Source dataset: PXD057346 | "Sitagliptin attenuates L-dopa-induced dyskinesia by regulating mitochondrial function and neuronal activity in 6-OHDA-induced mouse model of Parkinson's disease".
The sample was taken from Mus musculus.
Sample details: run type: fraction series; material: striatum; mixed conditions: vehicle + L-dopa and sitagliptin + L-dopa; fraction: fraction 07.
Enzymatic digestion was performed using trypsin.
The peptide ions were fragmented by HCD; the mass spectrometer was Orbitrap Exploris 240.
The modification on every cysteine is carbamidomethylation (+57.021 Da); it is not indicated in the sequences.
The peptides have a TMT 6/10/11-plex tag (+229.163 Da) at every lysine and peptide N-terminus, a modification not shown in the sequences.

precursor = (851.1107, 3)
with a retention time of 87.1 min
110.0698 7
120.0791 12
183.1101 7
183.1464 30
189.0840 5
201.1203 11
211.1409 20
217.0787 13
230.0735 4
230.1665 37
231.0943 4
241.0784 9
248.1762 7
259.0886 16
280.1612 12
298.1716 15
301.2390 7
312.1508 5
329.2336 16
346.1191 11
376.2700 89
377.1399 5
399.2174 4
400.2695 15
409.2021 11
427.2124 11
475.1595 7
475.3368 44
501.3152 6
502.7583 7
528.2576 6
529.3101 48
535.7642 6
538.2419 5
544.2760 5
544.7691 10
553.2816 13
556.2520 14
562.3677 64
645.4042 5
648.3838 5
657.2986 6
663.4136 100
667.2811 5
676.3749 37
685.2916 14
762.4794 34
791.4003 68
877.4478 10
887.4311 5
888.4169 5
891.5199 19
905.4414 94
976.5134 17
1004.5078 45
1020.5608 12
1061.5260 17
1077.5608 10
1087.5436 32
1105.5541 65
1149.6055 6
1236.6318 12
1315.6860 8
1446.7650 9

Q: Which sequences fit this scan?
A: {"VAEFN[+0.9840]NVTPLSEEEVTSVK": "near certain"}

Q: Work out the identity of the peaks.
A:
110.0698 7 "?"
120.0791 12 "imm F"
183.1101 7 "internal-VT-H2O"
183.1464 30 "internal-PL-CO"
189.0840 5 "internal-TS"
201.1203 11 "internal-VT"
211.1409 20 "internal-PL"
217.0787 13 "internal-SE"
230.0735 4 "internal-N[+0.9840]N"
230.1665 37 "intact tag"
231.0943 4 "internal-EE-CO"
241.0784 9 "internal-EE-H2O"
248.1762 7 "?"
259.0886 16 "internal-EE"
280.1612 12 "internal-VTP-H2O"
298.1716 15 "internal-VTP"
301.2390 7 "a1"
312.1508 5 "?"
329.2336 16 "b1"
346.1191 11 "internal-SEE"
376.2700 89 "y1"
377.1399 5 "internal-FN[+0.9840]N"
399.2174 4 "internal-TPLS"
400.2695 15 "b2"
409.2021 11 "?"
427.2124 11 "internal-PLSE"
475.1595 7 "internal-SEEE"
475.3368 44 "y2"
501.3152 6 "a3"
502.7583 7 "?"
528.2576 6 "?"
529.3101 48 "b3"
535.7642 6 "?"
538.2419 5 "?"
544.2760 5 "?"
544.7691 10 "?"
553.2816 13 "?"
556.2520 14 "internal-PLSEE"
562.3677 64 "y3"
645.4042 5 "y4-H2O"
648.3838 5 "a4"
657.2986 6 "?"
663.4136 100 "y4"
667.2811 5 "?"
676.3749 37 "b4"
685.2916 14 "internal-PLSEEE"
762.4794 34 "y5"
791.4003 68 "b5"
877.4478 10 "a6"
887.4311 5 "b6-H2O"
888.4169 5 "b6-NH3"
891.5199 19 "y6"
905.4414 94 "b6"
976.5134 17 "a7"
1004.5078 45 "b7"
1020.5608 12 "y7"
1061.5260 17 "?"
1077.5608 10 "a8"
1087.5436 32 "b8-H2O"
1105.5541 65 "b8"
1149.6055 6 "y8"
1236.6318 12 "y9"
1315.6860 8 "b10"
1446.7650 9 "y11"